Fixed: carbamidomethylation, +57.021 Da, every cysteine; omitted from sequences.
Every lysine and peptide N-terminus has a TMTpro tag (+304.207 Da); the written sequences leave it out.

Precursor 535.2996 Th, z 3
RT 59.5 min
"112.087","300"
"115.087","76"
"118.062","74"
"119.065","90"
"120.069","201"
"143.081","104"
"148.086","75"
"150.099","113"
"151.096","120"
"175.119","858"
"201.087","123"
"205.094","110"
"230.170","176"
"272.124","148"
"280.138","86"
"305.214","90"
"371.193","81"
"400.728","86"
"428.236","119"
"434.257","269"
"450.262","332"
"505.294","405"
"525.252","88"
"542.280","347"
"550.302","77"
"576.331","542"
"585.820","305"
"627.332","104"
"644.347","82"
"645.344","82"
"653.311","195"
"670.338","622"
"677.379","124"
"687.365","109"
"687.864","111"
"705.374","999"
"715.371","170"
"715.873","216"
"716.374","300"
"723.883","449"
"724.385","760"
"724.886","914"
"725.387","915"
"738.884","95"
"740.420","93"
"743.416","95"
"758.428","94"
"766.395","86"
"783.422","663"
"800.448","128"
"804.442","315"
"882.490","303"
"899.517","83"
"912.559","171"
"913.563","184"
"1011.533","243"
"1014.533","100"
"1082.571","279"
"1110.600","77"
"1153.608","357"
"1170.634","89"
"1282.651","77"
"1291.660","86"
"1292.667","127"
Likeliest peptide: EAAEVLQNNRR, 99%
Modified residues: only the fixed ones; Molecular formula: C60[13C]7H115N21[15N]2O22; Explained intensity: 56%; Cleavages seen: 7 of 10; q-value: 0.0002; From protein: NEDD8-conjugating enzyme Ubc12 (UBE2M, P61081); Protein's organism: Homo sapiens; Order taken from the database: Q7-R10
Fragment ions: {"112.087": "immonium R-NH3", "115.087": "AA-CO internal", "143.081": "AA internal", "175.119": "y1", "201.087": "AE internal", "272.124": "AAE internal", "305.214": "tag ion", "371.193": "AAEV internal", "400.728": "y6^2", "428.236": "y3-NH3", "434.257": "b1", "450.262": "y7^2", "505.294": "b2", "542.280": "y4-NH3", "550.302": "y9^2", "576.331": "b3", "585.820": "y10^2", "670.338": "y5-NH3", "677.379": "a4", "687.365": "y5", "705.374": "b4", "783.422": "y6-NH3", "800.448": "y6", "804.442": "b5", "882.490": "y7-NH3", "899.517": "y7", "1011.533": "y8-NH3", "1082.571": "y9-NH3", "1153.608": "y10-NH3", "1170.634": "y10"}

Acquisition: This one is from Homo sapiens. Cleaved with trypsin. The mass spectrometer used was Orbitrap Exploris 480, with HCD as the fragmentation method.